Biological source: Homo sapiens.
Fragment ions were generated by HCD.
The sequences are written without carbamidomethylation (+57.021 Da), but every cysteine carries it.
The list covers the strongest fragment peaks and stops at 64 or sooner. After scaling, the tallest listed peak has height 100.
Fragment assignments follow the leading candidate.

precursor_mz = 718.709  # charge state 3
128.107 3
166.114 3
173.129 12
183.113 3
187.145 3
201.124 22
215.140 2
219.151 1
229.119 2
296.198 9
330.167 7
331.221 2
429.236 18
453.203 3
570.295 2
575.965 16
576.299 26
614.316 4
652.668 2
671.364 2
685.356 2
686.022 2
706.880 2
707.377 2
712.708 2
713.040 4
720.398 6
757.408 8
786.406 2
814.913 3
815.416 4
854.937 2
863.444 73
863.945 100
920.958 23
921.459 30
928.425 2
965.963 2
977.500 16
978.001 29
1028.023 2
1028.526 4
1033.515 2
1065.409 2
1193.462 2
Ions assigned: y2++ 166.114, a2 173.129, b2-H2O 183.113, internal TL-CO 187.145, b2 201.124, internal TL 215.140, internal LD 229.119, b3-H2O 296.198, internal TLD 330.167, y2 331.221, b4 429.236, y11++ 671.364, y12++ 706.880, y12++ isotope 707.377, p-H2O+++ 712.708, p-H2O+++ isotope 713.040, y13++ 757.408, y14++ 814.913, y14++ isotope 815.416, y15-NH3++ 854.937, y15++ 863.444, y15++ isotope 863.945, y16++ 920.958, y16++ isotope 921.459, y17++ 977.500, y17++ isotope 978.001, y18++ 1028.023, y18++ isotope 1028.526
Suggested sequence: VTLDPDTANPELILSEDRR [high]
PTMs: none
Chemical formula: C91H152N26O34
Theoretical neutral mass: 2153.0964 Da
Measured neutral mass: 2153.105 Da
Residues the ladder does not order: N9-D17